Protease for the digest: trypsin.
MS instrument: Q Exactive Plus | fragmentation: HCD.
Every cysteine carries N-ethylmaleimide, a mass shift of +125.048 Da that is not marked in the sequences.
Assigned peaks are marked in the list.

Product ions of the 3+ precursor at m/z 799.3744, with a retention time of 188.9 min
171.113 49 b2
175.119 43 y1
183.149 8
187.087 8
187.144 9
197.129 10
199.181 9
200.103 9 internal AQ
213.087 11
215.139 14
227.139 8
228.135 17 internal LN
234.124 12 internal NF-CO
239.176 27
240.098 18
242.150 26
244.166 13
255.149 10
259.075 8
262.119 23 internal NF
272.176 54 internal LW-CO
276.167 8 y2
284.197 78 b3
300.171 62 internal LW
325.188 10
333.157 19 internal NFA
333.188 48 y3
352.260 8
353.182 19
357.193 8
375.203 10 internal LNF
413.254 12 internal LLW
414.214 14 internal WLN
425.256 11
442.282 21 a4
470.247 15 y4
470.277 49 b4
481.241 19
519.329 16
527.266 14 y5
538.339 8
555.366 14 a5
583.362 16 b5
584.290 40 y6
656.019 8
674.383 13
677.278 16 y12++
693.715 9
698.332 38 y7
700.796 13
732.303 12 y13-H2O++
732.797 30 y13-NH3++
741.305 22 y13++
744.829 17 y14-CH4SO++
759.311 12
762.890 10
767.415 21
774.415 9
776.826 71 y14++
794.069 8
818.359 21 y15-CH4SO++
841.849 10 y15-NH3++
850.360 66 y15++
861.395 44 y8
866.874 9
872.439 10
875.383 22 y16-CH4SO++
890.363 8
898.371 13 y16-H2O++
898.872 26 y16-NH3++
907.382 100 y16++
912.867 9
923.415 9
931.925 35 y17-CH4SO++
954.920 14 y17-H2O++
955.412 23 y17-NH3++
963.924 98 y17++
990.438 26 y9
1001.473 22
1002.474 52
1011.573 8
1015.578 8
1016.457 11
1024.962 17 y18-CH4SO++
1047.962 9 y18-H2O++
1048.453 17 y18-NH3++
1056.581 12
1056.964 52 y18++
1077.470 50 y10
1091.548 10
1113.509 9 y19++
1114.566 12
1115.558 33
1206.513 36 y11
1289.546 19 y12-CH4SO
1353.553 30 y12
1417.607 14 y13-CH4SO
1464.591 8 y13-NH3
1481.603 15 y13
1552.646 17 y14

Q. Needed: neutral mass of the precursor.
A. With 1.00728 as the proton mass, (m/z − 1.00728) × 3 = 2395.101 Da.

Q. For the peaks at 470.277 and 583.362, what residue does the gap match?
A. The step is 113.085; leucine or isoleucine (L/I) has residue mass 113.084 and matches it.

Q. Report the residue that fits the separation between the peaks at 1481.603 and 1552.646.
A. They sit 71.043 apart, and that matches alanine (A) (residue mass 71.037).

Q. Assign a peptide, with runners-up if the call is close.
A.
  GLLWLNFAQM(+15.99)ESEYNGGHGTR	very strong